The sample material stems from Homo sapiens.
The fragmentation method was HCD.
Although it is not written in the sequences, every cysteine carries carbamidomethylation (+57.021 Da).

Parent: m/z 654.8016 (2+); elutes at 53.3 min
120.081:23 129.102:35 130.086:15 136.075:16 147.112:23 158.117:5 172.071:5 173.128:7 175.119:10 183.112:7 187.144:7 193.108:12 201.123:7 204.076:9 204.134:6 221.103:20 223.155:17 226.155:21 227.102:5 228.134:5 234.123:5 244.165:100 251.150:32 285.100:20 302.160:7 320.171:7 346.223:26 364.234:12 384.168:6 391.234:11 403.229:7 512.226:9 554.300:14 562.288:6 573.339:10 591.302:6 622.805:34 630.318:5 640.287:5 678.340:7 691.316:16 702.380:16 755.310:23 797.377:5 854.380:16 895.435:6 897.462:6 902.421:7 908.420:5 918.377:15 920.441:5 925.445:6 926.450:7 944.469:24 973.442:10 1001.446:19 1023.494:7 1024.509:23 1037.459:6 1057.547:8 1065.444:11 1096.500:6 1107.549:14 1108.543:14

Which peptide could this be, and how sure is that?
HM(+15.99)VQQDYFPK (secure, 99%)

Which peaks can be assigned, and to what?
244.165 [y2]; 129.102 [y1-H2O]; 622.805 [parent-CH4SO²⁺]; 120.081 [immonium F]; 755.310 [b6]; 1024.509 [y8]; 147.112 [y1]; 226.155 [y2-H2O]; 221.103 [b2-CH4SO]; 285.100 [b2]; 1001.446 [b8-CH4SO]; 854.380 [b7-CH4SO]; 136.075 [immonium Y]; 691.316 [b6-CH4SO]; 918.377 [b7]; 130.086 [y1-NH3]; 554.300 [y4]; 1108.543 [y9-CH4SO iso1]; 1107.549 [y9-CH4SO]; 391.234 [y3]; 1065.444 [b8]; 512.226 [b4]; 320.171 [b3-CH4SO]; 926.450 [y7 iso1]; 925.445 [y7]; 384.168 [b3]; 908.420 [y7-NH3]; 797.377 [y6]; 640.287 [b5]

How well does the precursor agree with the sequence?
m/z calculated: 654.8057. Resulting error: -6.3 ppm.

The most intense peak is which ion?
The ion at m/z 244.165 is y2, corresponding to the last 2 residues (PK), charge 1+.